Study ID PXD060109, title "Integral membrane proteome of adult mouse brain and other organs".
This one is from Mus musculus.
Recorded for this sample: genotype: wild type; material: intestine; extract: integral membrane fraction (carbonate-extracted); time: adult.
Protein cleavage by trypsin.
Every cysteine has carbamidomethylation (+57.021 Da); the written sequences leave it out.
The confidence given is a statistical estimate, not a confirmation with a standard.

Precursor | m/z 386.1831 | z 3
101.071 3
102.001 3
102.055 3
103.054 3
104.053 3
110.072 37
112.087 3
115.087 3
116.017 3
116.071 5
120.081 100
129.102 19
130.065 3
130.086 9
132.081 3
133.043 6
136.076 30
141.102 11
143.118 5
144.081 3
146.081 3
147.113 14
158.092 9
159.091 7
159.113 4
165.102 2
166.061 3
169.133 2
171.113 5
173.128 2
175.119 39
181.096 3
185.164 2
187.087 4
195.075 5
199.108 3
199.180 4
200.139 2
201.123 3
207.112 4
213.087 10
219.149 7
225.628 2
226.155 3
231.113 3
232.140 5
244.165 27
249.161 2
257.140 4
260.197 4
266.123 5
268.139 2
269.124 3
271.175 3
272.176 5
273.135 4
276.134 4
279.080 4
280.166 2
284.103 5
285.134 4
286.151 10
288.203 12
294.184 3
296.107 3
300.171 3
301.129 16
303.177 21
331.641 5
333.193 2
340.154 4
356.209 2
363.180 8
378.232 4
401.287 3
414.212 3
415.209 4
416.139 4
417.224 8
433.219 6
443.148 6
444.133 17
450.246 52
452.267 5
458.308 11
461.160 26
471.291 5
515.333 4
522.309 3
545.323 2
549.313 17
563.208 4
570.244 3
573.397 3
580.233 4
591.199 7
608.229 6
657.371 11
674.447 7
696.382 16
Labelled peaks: y1 +R (175.12), y2 +Q (303.18), y3 +F (450.25), y3^2+ (225.63), y4 +V (549.31), y5 +F (696.38), y6^2+ +H (417.22), b3 +CYH (461.16), b4 +F (608.23), y1-NH3 (158.09), y2-NH3 (286.15), y3-NH3 (433.22), b3-H2O (443.15), a1 (133.04), a2 (296.11), a4 (580.23), internal-HF-CO (257.14), internal-YH-CO (273.14), internal-FQ (276.13), internal-HF (285.13), internal-YH (301.13), Imm-Q (101.07), Imm-H (110.07), Imm-R-NH3 (112.09), Imm-F (120.08), Imm-Y (136.08)
Peptide call: CYHFVFQR
Match confidence: 99%
Formula: C54H73N15O12S; Precursor mass error: -0.8 ppm; Explained intensity: 54%; Bonds covered: 6 of 7; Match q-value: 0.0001; Organism: Mus musculus; Precursor neutral mass: 1155.527 Da; Residues whose order the peaks leave open: C1-Y2